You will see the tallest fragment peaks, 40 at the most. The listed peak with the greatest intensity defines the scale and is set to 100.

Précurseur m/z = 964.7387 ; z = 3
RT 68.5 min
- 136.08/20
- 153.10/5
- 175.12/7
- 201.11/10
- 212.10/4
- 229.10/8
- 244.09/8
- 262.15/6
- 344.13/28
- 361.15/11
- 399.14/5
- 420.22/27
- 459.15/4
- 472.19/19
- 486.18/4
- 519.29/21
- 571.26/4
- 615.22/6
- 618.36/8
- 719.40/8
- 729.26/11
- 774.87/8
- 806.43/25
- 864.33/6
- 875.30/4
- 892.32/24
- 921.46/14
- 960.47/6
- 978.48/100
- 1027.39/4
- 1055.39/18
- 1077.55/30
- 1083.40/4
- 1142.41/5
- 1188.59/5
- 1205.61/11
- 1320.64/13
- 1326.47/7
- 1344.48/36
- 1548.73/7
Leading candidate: C(+57.02)THSENYYSSDPMDQVGDSTVVGTSR
Assignment confidence: 99%
Lower-ranked matches: none
Elemental formula: C117H178N34O48S2; Theoretical neutral mass: 2891.1974 Da; Precursor error: -1.1 ppm; From protein: Ribonuclease 3 (DROSHA, Q9NRR4); Order not fixed by the main ion series: C1-H3, S10-D11, P12-M13, G23-T24
Assignments: [(175.12, "y1"), (262.15, "y2"), (420.22, "y4"), (519.29, "y5"), (618.36, "y6"), (719.40, "y7"), (806.43, "y8"), (921.46, "y9"), (978.48, "y10"), (1077.55, "y11"), (1205.61, "y12"), (1320.64, "y13"), (1548.73, "y15"), (774.87, "y15^2"), (399.14, "b3"), (486.18, "b4"), (615.22, "b5"), (729.26, "b6"), (892.32, "b7"), (1055.39, "b8"), (1142.41, "b9"), (1344.48, "b11"), (960.47, "y10-H2O"), (1188.59, "y12-NH3"), (875.30, "b7-NH3"), (1326.47, "b11-H2O"), (864.33, "a7"), (1027.39, "a8"), (201.11, "internal-PM-CO"), (229.10, "internal-PM"), (244.09, "internal-EN"), (344.13, "internal-DPM"), (459.15, "internal-DPMD"), (472.19, "internal-PMDQ"), (571.26, "internal-PMDQV"), (136.08, "Y immonium")]

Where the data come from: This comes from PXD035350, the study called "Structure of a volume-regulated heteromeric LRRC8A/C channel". Species in the dataset: Homo sapiens and Mus musculus. Protease: trypsin. Acquired on Orbitrap Exploris 480.